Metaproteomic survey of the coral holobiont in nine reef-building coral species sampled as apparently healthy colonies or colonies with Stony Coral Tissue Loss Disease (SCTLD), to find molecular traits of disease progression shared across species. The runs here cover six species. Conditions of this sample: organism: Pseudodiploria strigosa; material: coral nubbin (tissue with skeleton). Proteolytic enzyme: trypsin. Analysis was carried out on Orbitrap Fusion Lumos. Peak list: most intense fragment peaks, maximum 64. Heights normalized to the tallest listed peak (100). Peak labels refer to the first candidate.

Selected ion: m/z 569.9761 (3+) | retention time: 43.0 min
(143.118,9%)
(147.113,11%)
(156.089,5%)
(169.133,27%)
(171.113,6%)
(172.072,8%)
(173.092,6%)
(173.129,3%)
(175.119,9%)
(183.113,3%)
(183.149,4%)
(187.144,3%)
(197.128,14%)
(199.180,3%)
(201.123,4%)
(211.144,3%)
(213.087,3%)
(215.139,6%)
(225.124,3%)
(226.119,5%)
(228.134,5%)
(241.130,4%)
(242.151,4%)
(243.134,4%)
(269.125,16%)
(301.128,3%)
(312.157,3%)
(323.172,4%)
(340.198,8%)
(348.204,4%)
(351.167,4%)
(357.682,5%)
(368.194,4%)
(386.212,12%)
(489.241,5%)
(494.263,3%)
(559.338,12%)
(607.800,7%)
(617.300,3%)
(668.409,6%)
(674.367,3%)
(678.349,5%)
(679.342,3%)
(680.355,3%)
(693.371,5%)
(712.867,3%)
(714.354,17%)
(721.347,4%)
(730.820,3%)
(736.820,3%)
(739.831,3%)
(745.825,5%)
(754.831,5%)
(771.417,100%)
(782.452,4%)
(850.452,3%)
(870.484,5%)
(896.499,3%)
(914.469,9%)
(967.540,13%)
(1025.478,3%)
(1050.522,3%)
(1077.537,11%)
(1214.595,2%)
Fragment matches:
* 714.35 = y6+
* 1077.54 = y9+
* 175.12 = y1+
* 143.12 = a2+
* 914.47 = y8+
* 607.80 = y10++
* 171.11 = b2+
* 357.68 = y6++
* 489.24 = y4+
* 712.87 = y12++
* 617.30 = y5+
* 1214.60 = y10+
Candidate: GIIPIHYTVPQNAER
Match probability: 0.90
Theoretical neutral mass: 1706.9104 Da | Precursor error: -2.3 ppm | Explained intensity: 18% | Backbone bonds with an ion: 9 of 14 | Residues whose order the peaks leave open: G1-I2, P4-I5, T8-V9, N12-E14